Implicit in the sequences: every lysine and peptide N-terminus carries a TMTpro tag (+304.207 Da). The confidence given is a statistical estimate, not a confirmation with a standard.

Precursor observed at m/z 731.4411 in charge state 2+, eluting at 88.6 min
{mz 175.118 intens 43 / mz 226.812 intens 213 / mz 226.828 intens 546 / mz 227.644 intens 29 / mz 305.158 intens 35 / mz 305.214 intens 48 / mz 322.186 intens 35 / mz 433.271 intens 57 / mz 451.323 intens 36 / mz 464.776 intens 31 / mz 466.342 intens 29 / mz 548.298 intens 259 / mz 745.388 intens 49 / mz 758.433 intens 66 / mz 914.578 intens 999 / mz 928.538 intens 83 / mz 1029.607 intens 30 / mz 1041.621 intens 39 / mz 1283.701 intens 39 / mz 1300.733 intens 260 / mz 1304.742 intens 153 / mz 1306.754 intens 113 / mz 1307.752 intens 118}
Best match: QDPLLGLVFR 99%
Modifications: only the fixed ones; Intensity explained: 51%; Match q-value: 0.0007; From protein: DSBA-like thioredoxin domain-containing protein (Bd1520, Q6MMV4); Location: 96-105; Observed mass: 1460.868 Da; Order not fixed by the main ion series: P3-L4, L5-G6
Annotation: 914.578: y(8); 548.298: b(2); 928.538: b(6); 758.433: b(4); 433.271: b(1); 305.214: intact tag; 175.118: y(1); 1041.621: b(7); 305.158: y(2)-NH3; 322.186: y(2); 1029.607: y(9)

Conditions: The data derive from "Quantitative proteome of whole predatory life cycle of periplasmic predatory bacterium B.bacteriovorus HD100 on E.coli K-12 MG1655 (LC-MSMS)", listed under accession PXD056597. In terms of species, the sample is from Bdellovibrio bacteriovorus HD100. Sample details: strain: HD100 and K-12 MG1655; material: cell pellet; genotype: wild type; medium: Ca/HEPES buffer. The peptides come from proteins digested with trypsin. Instrument = Orbitrap Fusion Lumos.